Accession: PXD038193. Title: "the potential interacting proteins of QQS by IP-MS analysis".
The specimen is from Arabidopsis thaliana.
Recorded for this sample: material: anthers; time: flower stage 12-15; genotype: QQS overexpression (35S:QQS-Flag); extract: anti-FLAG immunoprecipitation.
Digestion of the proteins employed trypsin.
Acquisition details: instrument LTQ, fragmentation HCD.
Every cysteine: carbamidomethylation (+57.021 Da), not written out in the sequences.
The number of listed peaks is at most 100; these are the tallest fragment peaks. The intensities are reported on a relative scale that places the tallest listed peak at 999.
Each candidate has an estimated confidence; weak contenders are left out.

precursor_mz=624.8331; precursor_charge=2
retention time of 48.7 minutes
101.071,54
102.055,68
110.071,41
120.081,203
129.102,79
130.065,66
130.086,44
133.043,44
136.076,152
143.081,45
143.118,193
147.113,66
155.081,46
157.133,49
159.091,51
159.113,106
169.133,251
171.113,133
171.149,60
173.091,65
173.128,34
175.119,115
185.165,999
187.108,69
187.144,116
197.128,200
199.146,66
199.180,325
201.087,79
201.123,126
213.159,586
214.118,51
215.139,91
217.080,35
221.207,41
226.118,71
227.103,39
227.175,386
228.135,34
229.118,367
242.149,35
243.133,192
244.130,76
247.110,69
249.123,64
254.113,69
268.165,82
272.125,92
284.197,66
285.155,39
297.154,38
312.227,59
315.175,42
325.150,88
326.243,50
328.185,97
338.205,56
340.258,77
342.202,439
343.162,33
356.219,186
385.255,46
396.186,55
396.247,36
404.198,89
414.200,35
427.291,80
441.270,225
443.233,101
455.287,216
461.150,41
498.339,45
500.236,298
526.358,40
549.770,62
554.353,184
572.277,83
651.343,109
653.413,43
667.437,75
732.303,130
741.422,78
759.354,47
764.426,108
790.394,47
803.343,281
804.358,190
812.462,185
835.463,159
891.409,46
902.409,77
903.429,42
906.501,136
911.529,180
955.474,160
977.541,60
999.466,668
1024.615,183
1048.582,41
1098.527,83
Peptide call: EAAAAALSEFIR, probability 0.90
Modifications: none
Formula: C55H89N15O18
Theoretical neutral mass: 1247.6510 Da
Mass error: +0.5 ppm
Bond coverage: 7 of 11
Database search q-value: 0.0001
Measured neutral mass: 1247.652 Da
Order taken from the database: E1-A2, S8-I11
Fragment assignments: F immonium at 120.081 | y7 at 835.463 | y8 at 906.501 | y1 at 175.119 | y5 at 651.343 | y6 at 764.426 | b3 at 272.125 | b4-H2O at 325.150 | b2 at 201.087 | a3 at 244.130 | b3-H2O at 254.113 | a1 at 102.055 | a2 at 173.091 | y9 at 977.541 | b5-H2O at 396.186 | y10 at 1048.582 | b5 at 414.200 | b4 at 343.162